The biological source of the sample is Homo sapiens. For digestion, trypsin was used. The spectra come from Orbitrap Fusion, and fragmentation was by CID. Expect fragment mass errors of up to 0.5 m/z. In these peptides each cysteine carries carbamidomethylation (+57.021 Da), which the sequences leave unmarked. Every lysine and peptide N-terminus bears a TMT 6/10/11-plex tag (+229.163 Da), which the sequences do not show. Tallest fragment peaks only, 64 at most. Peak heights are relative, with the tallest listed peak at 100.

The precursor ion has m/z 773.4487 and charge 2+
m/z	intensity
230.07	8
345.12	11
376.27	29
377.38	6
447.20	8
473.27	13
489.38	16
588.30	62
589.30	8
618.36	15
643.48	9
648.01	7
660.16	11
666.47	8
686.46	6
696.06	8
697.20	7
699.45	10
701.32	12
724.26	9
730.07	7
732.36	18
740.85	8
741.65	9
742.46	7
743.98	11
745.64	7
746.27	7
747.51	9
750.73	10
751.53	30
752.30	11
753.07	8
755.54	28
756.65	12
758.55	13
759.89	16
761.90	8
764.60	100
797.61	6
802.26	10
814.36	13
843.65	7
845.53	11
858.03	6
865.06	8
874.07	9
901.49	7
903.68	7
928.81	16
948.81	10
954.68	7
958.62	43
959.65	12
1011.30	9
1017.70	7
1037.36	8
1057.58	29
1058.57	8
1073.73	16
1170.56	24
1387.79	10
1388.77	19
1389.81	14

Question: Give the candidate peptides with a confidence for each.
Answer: NEDLLNEIK
Match confidence: 99%

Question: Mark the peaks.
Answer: 764.60 (parent-H2O++); 588.30 (b3+); 958.62 (y6+); 1057.58 (b7+); 376.27 (y1+); 1170.56 (b8+); 732.36 (y4+); 489.38 (y2+); 1073.73 (y7+); 618.36 (y3+); 473.27 (b2+); 814.36 (b5+); 959.65 (y6+ M+1); 701.32 (b4+); 845.53 (y5+); 589.30 (b3+ M+1); 1058.57 (b7+ M+1); 377.38 (y1+ M+1)

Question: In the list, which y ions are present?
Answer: y1, y2, y3, y4, y5, y6 and y7.

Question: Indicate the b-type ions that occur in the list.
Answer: b2, b3, b4, b5, b7 and b8.

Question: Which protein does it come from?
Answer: Serine-rich coiled-coil domain-containing protein 2 (CCSER2, Q9H7U1), residues 717 to 725.

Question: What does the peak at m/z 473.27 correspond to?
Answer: That peak, m/z 473.27, is b2+: the first 2 residues (NE), charge 1+.